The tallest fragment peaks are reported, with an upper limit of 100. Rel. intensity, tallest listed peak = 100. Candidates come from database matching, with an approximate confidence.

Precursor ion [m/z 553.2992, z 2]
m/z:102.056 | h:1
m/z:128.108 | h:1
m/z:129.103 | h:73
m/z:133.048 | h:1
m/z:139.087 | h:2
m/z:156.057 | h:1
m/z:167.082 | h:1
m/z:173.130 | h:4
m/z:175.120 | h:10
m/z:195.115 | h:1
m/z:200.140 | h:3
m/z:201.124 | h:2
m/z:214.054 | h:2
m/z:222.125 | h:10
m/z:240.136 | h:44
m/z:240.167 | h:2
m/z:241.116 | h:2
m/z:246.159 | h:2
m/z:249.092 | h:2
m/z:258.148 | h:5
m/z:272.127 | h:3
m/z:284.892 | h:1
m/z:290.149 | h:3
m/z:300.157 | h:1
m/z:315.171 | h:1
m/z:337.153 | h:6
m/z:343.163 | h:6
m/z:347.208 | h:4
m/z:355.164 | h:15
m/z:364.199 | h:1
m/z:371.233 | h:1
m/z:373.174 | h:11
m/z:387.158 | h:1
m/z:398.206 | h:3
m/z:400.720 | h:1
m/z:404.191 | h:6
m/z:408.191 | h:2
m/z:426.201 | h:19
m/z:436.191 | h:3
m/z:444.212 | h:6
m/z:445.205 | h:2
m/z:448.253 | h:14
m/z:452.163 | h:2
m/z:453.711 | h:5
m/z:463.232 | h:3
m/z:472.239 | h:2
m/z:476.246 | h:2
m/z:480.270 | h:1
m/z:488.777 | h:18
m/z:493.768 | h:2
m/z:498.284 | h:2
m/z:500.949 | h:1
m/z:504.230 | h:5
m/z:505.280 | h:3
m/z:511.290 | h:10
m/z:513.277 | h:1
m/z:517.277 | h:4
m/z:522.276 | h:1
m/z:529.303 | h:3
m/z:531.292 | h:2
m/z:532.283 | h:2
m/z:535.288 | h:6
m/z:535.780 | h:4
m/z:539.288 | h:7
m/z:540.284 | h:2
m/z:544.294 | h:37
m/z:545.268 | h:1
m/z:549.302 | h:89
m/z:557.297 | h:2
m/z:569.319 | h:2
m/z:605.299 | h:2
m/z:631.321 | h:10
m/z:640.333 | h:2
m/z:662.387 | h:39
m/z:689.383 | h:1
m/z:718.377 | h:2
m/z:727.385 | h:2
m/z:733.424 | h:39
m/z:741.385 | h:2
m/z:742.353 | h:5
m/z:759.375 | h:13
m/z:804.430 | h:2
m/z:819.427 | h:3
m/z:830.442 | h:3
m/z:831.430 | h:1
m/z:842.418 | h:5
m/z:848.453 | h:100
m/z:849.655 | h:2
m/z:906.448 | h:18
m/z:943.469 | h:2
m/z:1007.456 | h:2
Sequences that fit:
  EKDAITTTAR (0.99)
PTMs: none
Monoisotopic mass: 1104.5775 Da
Mass error: +5.7 ppm
Share of listed intensity explained: 63%
Backbone bonds with an ion: 9 of 9
Measured neutral mass: 1104.584 Da
Ions assigned:
* 848.453 = y8
* 549.302 = y5
* 240.136 = b2-H2O
* 733.424 = y7
* 662.387 = y6
* 544.294 = precursor-H2O^2
* 426.201 = b4-H2O
* 488.777 = y9^2
* 355.164 = b3-H2O
* 448.253 = y4
* 373.174 = b3
* 175.120 = y1
* 539.288 = b5-H2O
* 444.212 = b4
* 258.148 = b2
* 347.208 = y3
* 830.442 = y8-H2O
* 529.303 = a5
* 246.159 = y2
* 640.333 = b6-H2O
* 531.292 = y5-H2O
* 557.297 = b5
* 741.385 = b7-H2O
* 480.270 = y9-NH3^2
* 315.171 = internal-KDA
* 300.157 = internal-DAI
* 102.056 = a1
* 831.430 = y8-NH3

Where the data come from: Sample conditions: material: cells; genotype: wild type; treatment: electron donor: methanol; dose: 20 mM; medium: sulfate basal medium with cobalt and vitamin B12; time: mid-exponential phase. Proteins were digested with trypsin. Peptides were fragmented with HCD and the spectra were recorded on Orbitrap Exploris 480.